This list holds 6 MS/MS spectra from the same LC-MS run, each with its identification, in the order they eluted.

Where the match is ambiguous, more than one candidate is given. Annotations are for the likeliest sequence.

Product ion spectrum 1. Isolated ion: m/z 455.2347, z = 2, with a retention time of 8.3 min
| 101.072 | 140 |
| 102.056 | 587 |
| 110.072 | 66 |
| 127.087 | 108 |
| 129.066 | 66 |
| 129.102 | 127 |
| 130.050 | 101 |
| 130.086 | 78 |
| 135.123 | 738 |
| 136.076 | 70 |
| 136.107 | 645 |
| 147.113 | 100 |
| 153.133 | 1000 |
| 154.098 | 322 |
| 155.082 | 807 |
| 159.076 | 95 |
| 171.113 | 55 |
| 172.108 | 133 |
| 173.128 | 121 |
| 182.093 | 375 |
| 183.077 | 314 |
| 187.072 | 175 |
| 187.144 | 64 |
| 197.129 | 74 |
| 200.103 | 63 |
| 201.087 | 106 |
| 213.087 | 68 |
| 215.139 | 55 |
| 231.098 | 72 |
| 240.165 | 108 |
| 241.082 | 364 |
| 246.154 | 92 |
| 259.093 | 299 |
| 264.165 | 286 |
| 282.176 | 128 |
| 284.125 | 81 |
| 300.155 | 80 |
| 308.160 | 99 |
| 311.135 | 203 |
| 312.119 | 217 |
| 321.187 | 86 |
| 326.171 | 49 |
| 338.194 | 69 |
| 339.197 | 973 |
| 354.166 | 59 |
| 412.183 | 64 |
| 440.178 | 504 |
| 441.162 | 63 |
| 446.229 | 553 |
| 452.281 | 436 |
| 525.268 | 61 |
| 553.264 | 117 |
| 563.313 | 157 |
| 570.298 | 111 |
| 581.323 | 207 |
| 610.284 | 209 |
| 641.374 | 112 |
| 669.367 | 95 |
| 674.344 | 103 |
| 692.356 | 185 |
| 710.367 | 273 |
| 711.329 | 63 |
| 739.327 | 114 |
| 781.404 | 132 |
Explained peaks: 153.133 [y1 +K[Label:13C(6)]], 282.176 [y2 +E], 339.197 [y3 +G], 452.281 [y4 +I], 581.323 [y5 +E], 710.367 [y6 +E], 781.404 [y7 +A], 200.103 [b2 +QA], 135.123 [y1-H2O], 136.107 [y1-NH3], 264.165 [y2-H2O], 321.187 [y3-H2O], 563.313 [y5-H2O], 692.356 [y6-H2O], 182.093 [b2-H2O], 183.077 [b2-NH3], 311.135 [b3-H2O], 312.119 [b3-NH3], 440.178 [b4-H2O], 441.162 [b4-NH3], 553.264 [b5-H2O], 610.284 [b6-H2O], 739.327 [b7-H2O], 101.072 [a1], 172.108 [a2], 446.229 [precursor-H2O++], 159.076 [int GE-CO], 171.113 [int IG], 187.072 [int GE], 201.087 [int AE], 231.098 [int EE-CO], 241.082 [int EE-H2O], 259.093 [int EE], 300.155 [int EIG], 102.056 [imm. E]
Peptide: QAEEIGEK[Label:13C(6)]
Posterior probability: 99%
Modified residues: a heavy SILAC label on K8
Molecular formula: C31[13C]6H62N10O16
Mass error: +0.2 ppm
Species: Mus musculus

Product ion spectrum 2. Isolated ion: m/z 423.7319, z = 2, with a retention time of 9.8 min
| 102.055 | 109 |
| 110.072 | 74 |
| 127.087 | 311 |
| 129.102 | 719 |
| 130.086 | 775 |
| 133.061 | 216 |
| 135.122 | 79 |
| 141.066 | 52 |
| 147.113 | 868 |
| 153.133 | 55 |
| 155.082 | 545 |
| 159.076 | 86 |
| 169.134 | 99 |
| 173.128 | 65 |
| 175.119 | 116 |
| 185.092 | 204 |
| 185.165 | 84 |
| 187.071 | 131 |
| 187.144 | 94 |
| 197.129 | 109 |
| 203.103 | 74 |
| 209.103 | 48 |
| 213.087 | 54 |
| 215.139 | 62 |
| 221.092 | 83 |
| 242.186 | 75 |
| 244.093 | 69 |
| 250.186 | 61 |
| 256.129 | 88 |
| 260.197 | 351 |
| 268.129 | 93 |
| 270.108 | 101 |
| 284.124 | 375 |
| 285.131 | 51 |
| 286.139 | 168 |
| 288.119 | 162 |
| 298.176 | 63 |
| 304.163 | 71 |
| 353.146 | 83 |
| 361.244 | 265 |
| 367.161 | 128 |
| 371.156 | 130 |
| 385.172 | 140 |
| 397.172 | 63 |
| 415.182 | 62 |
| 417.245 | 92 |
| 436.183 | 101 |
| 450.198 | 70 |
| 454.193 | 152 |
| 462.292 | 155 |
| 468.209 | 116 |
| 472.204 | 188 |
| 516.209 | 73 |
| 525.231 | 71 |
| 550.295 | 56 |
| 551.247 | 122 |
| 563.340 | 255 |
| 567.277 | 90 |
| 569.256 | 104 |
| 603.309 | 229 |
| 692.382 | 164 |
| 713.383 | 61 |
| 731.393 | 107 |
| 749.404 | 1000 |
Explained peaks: 147.113 [y1 +K], 260.197 [y2 +L], 361.244 [y3 +T], 462.292 [y4 +T], 563.340 [y5 +T], 692.382 [y6 +E], 749.404 [y7 +G], 155.082 [b2 +PG], 284.124 [b3 +E], 385.172 [b4 +T], 129.102 [y1-H2O], 130.086 [y1-NH3], 242.186 [y2-H2O], 731.393 [y7-H2O], 367.161 [b4-H2O], 468.209 [b5-H2O], 569.256 [b6-H2O], 127.087 [a2], 256.129 [a3], 159.076 [int GE-CO], 185.092 [int TT-H2O], 187.071 [int GE], 187.144 [int TL-CO], 197.129 [int TL-H2O], 203.103 [int TT], 215.139 [int TL], 270.108 [int GET-H2O], 288.119 [int GET], 102.055 [imm. E]
Peptide: PGETTTLK
Posterior probability: 99%
Modified residues: none
Molecular formula: C36H63N9O14
Mass error: -0.2 ppm

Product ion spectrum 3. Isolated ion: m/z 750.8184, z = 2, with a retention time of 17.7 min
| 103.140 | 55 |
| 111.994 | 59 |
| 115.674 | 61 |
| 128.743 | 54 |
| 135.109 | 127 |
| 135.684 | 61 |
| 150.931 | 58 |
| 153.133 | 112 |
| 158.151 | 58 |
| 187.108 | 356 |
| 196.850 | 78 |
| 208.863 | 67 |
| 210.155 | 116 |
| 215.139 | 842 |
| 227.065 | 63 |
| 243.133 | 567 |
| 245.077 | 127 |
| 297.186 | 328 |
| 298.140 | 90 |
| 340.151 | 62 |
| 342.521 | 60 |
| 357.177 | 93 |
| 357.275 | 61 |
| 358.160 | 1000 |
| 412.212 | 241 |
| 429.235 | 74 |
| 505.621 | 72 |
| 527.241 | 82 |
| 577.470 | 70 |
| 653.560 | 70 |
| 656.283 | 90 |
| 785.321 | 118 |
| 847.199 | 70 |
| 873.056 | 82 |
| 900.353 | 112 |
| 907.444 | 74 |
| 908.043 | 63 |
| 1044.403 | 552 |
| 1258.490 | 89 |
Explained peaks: 153.133 [y1 +K[Label:13C(6)]], 210.155 [y2 +G], 297.186 [y3 +S], 412.212 [y4 +D], 527.241 [y5 +D], 656.283 [y6 +E], 785.321 [y7 +E], 900.353 [y8 +D], 1044.403 [y10 +GS], 1258.490 [y12 +DV], 243.133 [b2 +IE], 358.160 [b3 +D], 340.151 [b3-H2O], 215.139 [a2], 227.065 [int ED-H2O], 245.077 [int ED]
Peptide: IEDVGSDEEDDSGK[Label:13C(6)]
Posterior probability: 99%
Modified residues: a heavy SILAC label on K14
Molecular formula: C52[13C]6H91N15O31
Mass error: +1.1 ppm
Species: Mus musculus

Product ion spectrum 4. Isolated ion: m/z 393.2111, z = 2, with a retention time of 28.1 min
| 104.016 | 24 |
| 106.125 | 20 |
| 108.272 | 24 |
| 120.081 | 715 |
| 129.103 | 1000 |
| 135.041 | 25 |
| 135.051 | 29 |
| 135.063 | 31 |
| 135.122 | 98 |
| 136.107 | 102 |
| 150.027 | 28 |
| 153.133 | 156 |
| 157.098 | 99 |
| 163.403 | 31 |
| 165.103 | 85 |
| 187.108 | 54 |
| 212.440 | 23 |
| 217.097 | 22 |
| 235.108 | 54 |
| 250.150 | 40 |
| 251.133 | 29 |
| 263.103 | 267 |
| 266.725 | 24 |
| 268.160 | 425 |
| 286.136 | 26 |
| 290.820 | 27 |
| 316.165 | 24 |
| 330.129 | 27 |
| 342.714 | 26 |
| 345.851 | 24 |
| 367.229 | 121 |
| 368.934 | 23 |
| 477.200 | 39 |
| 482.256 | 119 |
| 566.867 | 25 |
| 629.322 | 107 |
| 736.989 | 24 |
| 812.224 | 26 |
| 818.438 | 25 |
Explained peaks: 153.133 [y1 +K[Label:13C(6)]], 268.160 [y2 +D], 367.229 [y3 +V], 482.256 [y4 +D], 629.322 [y5 +F], 157.098 [b2 +GV], 135.122 [y1-H2O], 136.107 [y1-NH3], 250.150 [y2-H2O], 251.133 [y2-NH3], 129.103 [a2], 235.108 [int FD-CO], 263.103 [int FD], 330.129 [int DVD], 477.200 [int FDVD], 120.081 [imm. F]
Peptide: GVFDVDK[Label:13C(6)]
Posterior probability: 99%
Modified residues: a heavy SILAC label on K7
Molecular formula: C29[13C]6H54N8O12
Mass error: +1.8 ppm
Species: Mus musculus

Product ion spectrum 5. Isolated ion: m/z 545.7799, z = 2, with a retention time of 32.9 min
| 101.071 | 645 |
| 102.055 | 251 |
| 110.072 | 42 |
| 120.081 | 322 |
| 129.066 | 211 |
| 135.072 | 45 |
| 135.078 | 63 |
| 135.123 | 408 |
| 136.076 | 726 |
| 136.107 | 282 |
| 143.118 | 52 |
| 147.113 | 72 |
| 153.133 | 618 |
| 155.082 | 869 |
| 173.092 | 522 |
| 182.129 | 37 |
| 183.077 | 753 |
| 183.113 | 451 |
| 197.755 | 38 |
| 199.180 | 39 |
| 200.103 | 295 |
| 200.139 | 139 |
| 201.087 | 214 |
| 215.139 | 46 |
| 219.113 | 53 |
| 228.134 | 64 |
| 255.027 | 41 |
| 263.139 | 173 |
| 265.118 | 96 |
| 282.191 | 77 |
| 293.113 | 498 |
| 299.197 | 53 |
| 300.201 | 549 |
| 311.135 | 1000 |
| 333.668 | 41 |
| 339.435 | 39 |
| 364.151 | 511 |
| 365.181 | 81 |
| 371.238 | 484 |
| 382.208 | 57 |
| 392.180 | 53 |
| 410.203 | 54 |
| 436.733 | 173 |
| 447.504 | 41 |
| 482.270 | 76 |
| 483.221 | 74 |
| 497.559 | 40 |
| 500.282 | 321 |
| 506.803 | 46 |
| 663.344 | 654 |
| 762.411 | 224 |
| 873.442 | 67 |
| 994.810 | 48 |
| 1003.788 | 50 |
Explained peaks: 153.133 [y1 +K[Label:13C(6)]], 300.201 [y2 +F], 371.238 [y3 +A], 500.282 [y4 +E], 663.344 [y5 +Y], 762.411 [y6 +V], 201.087 [b2 +EA], 135.123 [y1-H2O], 136.107 [y1-NH3], 282.191 [y2-H2O], 482.270 [y4-H2O], 873.442 [y7-NH3], 436.733 [y7-H2O++], 183.077 [b2-H2O], 311.135 [b3-H2O], 410.203 [b4-H2O], 102.055 [a1], 173.092 [a2], 200.103 [int AQ], 200.139 [int QV-CO], 219.113 [int AF], 228.134 [int QV], 263.139 [int VY], 265.118 [int YE-CO], 293.113 [int YE], 364.151 [int YEA], 392.180 [int VYE], 101.071 [imm. Q], 120.081 [imm. F], 136.076 [imm. Y]
Peptide: EAQVYEAFK[Label:13C(6)]
Posterior probability: 99%
Modified residues: a heavy SILAC label on K9
Molecular formula: C44[13C]6H73N11O16
Mass error: +1.3 ppm
Species: Mus musculus

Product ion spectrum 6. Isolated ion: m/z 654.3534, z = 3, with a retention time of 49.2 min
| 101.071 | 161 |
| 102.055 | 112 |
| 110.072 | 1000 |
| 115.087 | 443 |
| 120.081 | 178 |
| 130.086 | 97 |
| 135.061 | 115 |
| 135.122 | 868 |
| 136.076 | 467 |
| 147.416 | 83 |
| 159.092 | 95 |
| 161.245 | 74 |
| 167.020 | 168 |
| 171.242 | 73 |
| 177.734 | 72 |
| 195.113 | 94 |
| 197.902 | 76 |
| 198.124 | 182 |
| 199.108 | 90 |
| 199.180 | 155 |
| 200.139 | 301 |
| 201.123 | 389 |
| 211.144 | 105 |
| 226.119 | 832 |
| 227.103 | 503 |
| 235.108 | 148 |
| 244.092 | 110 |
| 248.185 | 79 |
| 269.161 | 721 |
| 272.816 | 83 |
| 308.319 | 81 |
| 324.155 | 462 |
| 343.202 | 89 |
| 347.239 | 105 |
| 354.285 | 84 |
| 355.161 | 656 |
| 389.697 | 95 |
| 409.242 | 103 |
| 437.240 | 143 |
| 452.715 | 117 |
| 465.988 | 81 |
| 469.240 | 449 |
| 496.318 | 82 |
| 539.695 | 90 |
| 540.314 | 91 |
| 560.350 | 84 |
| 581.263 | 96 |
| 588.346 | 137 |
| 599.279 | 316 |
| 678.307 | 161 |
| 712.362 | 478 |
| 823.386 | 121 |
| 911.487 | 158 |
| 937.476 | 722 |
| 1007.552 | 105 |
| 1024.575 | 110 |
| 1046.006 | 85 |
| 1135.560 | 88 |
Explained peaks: 269.161 [y2 +HL], 599.279 [y5 +DSQ], 712.362 [y6 +L], 937.476 [y8 +PQ], 469.240 [y8++], 588.346 [b5], 343.202 [b6++ +P], 911.487 [b8 +PE], 1024.575 [b9 +L], 581.263 [y5-H2O], 823.386 [y7-NH3], 1007.552 [b9-NH3], 560.350 [a5], 324.155 [int PPE], 355.161 [int PEQ], 437.240 [int PPEL], 678.307 [int PEQPPE], 101.071 [imm. Q], 102.055 [imm. E], 110.072 [imm. H]
Peptide: K[Label:13C(6)]VPEQPPELPQLDSQHL
Posterior probability: 90%
Modified residues: a heavy SILAC label on K1
Molecular formula: C81[13C]6H139N23O28
Mass error: +1.1 ppm
Species: Mus musculus

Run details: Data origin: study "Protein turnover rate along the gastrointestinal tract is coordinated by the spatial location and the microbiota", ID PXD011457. The sample was sourced from Mus musculus. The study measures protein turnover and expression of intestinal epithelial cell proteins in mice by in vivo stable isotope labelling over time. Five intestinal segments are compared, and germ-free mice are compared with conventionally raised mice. Sample conditions: treatment: germ-free. The digesting enzyme was trypsin. Acquired with HCD fragmentation.